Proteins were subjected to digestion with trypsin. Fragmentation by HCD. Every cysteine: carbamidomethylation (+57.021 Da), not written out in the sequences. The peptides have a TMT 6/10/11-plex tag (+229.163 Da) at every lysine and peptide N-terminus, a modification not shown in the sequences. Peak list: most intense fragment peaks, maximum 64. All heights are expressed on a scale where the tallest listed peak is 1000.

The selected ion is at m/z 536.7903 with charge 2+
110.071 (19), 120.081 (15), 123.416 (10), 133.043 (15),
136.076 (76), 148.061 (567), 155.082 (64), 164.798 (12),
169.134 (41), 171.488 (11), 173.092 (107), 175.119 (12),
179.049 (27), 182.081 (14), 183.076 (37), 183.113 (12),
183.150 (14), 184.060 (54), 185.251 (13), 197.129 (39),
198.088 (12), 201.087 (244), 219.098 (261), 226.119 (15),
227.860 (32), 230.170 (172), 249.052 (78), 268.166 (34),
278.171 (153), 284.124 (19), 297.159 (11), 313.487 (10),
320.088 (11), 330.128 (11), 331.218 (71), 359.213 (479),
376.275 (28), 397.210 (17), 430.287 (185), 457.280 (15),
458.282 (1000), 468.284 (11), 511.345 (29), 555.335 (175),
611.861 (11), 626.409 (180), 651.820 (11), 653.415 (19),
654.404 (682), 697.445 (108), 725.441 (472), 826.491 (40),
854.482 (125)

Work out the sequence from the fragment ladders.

For the precursor at m/z 536.7903 in charge state 2+, the neutral mass is 1071.566 Da.

The b-ion series, read from the N-terminus, with a start of 1.007 (one proton):
b1 359.213: +358.206 = E with the terminal +229.16
b2 458.282: +99.069 = V
b3 555.335: +97.053 = P
b4 654.404: +99.069 = V
b5 725.441: +71.037 = A
b6 854.482: +129.041 = E
Remainder from the last b ion to MH+ minus water: 200.08 = possibly A + E (order not shown)

Partial sequence: EVPVAE[gap 200.08].

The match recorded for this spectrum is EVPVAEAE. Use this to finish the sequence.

200.08: AE, 200.080 by calculation
Whole peptide: calculated 1071.565 Da, measured 1071.566.

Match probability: 0.99
Peak assignments:
y1 148.061
y2 219.098
b1 359.213
b2 458.282
b3 555.335
b4 654.404
b5 725.441
b6 854.482
y2-18 201.087
y3-18 330.128
a1 331.218
a2 430.287
a4 626.409
a5 697.445
a6 826.491
internal VP-28 169.134
internal VP 197.129
internal PVA 268.166
internal PVAE 397.210
intact tag 230.170